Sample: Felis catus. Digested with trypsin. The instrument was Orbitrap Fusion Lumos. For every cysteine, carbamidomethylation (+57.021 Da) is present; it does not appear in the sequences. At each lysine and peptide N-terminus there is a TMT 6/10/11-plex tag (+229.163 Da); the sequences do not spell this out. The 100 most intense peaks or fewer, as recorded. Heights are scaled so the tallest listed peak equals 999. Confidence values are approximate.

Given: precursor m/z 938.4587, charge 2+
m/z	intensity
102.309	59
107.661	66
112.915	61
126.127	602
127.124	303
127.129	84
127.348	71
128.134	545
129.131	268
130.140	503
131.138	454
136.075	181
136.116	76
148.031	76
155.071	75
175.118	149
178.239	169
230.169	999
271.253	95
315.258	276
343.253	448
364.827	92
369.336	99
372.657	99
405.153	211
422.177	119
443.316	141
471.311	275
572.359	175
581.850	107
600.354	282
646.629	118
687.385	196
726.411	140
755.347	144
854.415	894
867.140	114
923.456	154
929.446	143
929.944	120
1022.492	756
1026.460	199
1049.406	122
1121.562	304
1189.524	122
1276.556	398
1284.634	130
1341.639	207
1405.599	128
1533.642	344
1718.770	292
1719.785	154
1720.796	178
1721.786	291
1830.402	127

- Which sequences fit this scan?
  1. IQESYGDVYGICSR (prob. 99%)

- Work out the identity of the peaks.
  230.169	tag ion
854.415	y7
1022.492	b7
126.127	reporter
128.134	reporter
130.140	reporter
131.138	reporter
343.253	b1
1276.556	y11
1121.562	b8
127.124	reporter
600.354	b3
315.258	a1
471.311	b2
129.131	reporter
405.153	y3-NH3
1341.639	b10
1026.460	y9
687.385	b4
136.075	imm(Y)
572.359	a3
175.118	y1
755.347	y6
929.446	parent-H2O++
443.316	a2
1284.634	b9
1405.599	y12
1189.524	y10
929.944	parent-H2O++ isotope
422.177	y3
127.129	reporter

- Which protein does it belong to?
  Calcium-transporting ATPase (ATP2B1, A0ABI7X7K9), residues 49 to 62.

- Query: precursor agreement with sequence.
  A theoretical m/z of 938.4591 puts the error at -0.4 ppm.

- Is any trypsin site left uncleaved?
  Count: 0.

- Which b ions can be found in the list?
  b1, b2, b3, b4, b7, b8, b9 and b10.